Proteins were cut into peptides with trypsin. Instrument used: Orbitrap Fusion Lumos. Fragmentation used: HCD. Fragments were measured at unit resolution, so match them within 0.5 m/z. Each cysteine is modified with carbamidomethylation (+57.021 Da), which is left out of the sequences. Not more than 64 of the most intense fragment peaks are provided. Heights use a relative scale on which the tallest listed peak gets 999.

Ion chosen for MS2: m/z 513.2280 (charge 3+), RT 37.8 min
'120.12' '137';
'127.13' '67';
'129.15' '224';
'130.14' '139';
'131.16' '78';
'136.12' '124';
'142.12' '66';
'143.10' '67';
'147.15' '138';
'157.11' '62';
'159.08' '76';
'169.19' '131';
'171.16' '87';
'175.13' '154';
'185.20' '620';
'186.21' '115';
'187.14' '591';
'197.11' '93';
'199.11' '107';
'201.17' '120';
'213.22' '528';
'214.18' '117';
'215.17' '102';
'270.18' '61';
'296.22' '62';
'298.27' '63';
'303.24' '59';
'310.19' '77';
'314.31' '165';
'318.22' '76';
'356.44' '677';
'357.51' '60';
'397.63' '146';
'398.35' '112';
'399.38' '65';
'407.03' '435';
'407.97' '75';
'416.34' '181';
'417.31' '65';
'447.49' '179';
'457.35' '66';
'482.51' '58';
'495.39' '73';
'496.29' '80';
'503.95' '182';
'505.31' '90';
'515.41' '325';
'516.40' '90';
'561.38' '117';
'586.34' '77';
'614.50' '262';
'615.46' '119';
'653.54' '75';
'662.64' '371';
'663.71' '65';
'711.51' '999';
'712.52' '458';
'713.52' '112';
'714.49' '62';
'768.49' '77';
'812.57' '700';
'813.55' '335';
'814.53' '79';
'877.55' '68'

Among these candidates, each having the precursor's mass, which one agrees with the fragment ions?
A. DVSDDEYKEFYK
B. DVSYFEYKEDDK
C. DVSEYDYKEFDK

The answer is DVSDDEYKEFYK, option A. How many b and y ions does each candidate match? 14 for A, 7 for B and 5 for C.

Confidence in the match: 99%
Peak assignments: y1 147.15 | y2 310.19 | y3 457.35 | y4 586.34 | y6 877.55 | y7(2+) 503.95 | y8(2+) 561.38 | y10(2+) 662.64 | y1-18 129.15 | b2-18 197.11 | a2 187.14 | F immonium 120.12 | Y immonium 136.12